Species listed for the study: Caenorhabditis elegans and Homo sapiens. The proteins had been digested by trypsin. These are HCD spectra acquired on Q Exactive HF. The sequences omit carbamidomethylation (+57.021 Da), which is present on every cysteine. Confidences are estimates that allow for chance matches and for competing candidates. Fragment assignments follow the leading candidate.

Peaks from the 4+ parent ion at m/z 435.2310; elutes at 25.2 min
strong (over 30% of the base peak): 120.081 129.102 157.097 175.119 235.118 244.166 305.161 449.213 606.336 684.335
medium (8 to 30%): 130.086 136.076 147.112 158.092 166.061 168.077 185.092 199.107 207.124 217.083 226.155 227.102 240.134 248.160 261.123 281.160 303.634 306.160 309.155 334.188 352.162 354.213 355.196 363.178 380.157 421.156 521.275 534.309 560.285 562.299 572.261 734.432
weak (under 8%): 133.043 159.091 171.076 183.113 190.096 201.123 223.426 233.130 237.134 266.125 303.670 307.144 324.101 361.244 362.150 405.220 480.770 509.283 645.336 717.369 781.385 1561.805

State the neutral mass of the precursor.
Applying (m/z − 1.00728) × 4 yields 1736.895 Da.

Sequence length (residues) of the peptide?
15 residues in total.

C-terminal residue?
Lysine, K.

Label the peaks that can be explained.
129.102 y1-H2O
130.086 y1-NH3
147.112 y1
207.124 a2
226.155 y2-H2O
235.118 b2
244.166 y2
303.670 y5++
334.188 b3
352.162 internal-HVD
354.213 y3-H2O
355.196 y3-NH3
363.178 internal-PHQ
449.213 b4
480.770 y8++
509.283 y4
562.299 b5
606.336 y5
717.369 internal-PEKPHQ
734.432 y6

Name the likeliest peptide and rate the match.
{"PHVDITDPEKPHQPK": "90%"}

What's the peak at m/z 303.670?
Ion: y5++. m/z: 303.670. Corresponds to the last 5 residues (PHQPK), charge 2+.

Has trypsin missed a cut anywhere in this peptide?
No site was missed.

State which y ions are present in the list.
y1, y2, y4, y5, y6 and y8.

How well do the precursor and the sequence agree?
We calculate m/z 435.2284, so the error is +5.9 ppm.